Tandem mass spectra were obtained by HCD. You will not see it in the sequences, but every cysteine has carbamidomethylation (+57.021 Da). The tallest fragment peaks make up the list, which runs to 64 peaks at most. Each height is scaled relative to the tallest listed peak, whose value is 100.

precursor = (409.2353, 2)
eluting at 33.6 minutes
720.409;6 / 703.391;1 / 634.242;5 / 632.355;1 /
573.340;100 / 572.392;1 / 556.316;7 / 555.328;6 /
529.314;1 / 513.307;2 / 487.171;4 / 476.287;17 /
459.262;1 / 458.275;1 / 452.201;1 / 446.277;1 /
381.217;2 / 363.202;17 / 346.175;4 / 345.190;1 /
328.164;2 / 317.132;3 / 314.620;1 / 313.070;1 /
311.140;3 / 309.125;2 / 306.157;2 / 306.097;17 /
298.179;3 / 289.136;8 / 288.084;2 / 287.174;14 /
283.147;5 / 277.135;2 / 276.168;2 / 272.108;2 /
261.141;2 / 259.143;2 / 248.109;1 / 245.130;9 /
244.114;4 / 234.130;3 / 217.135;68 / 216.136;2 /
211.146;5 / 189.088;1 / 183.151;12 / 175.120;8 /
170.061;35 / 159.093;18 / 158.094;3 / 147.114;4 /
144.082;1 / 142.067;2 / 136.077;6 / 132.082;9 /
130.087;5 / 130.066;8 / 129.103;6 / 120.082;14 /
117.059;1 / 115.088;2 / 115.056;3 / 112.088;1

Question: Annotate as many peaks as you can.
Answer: 175.120 = y1 +R, 276.168 = y2 +T, 363.202 = y3 +S, 476.287 = y4 +L, 573.340 = y5 +P, 287.174 = y5^2, 720.409 = y6 +F, 245.130 = b2 +PF, 158.094 = y1-17, 259.143 = y2-17, 345.190 = y3-18, 346.175 = y3-17, 458.275 = y4-18, 459.262 = y4-17, 555.328 = y5-18, 556.316 = y5-17, 217.135 = a2, 183.151 = internal-PL-28, 189.088 = internal-ST, 211.146 = internal-PL, 298.179 = internal-PLS, 112.088 = Imm-R-17, 120.082 = Imm-F

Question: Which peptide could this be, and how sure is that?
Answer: PFPLSTR
Estimated confidence: near certain

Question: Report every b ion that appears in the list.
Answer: b2.

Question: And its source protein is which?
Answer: 3-hydroxyanthranilate 3,4-dioxygenase (HAAO, P46952), residues 169 to 175.

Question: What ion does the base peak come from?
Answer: You are looking at y5 at m/z 573.340, which corresponds to the last 5 residues (PLSTR), charge 1+.